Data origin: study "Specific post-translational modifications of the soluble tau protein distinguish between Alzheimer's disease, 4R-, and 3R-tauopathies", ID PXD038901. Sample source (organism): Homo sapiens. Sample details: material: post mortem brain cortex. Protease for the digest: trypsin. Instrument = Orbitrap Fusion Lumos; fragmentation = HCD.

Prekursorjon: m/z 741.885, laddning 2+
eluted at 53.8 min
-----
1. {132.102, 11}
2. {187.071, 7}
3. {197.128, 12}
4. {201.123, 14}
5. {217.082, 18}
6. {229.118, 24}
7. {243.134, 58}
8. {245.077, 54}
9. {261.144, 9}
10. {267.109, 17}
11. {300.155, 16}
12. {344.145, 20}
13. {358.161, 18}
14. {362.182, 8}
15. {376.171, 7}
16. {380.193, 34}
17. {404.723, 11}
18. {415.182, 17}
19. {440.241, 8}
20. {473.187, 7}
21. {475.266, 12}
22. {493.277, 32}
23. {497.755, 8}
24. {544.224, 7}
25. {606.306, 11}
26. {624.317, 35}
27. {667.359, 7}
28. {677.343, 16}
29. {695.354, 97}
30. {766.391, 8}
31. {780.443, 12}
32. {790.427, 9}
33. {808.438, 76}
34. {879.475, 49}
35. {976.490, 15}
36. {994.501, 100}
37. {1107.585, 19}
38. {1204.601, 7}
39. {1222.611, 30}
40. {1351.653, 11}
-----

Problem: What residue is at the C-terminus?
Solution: L/I = leucine or isoleucine.

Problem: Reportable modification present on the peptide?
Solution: No, none.

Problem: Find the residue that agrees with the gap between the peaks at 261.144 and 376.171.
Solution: Subtraction gives 115.027, which matches the residue mass of aspartate (D) (115.027).

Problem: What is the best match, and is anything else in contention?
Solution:
* EHLLMALADLDEL, 0.90

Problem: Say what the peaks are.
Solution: 132.102 (y1) | 261.144 (y2) | 376.171 (y3) | 267.109 (b2) | 380.193 (b3) | 493.277 (b4) | 624.317 (b5) | 695.354 (b6) | 808.438 (b7) | 404.723 (b7++) | 879.475 (b8) | 440.241 (b8++) | 994.501 (b9) | 497.755 (b9++) | 1107.585 (b10) | 1222.611 (b11) | 1351.653 (b12) | 243.134 (y2-H2O) | 358.161 (y3-H2O) | 362.182 (b3-H2O) | 475.266 (b4-H2O) | 606.306 (b5-H2O) | 677.343 (b6-H2O) | 790.427 (b7-H2O) | 976.490 (b9-H2O) | 1204.601 (b11-H2O) | 667.359 (a6) | 780.443 (a7) | 187.071 (internal-AD) | 201.123 (internal-DL-CO) | 217.082 (internal-DE-CO) | 229.118 (internal-DL) | 245.077 (internal-DE) | 300.155 (internal-LAD) | 344.145 (internal-DLD) | 415.182 (internal-ADLD) | 473.187 (internal-DLDE)

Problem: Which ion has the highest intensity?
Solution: The peak at m/z 994.501 belongs to b9, i.e. the first 9 residues (EHLLMALAD), charge 1+.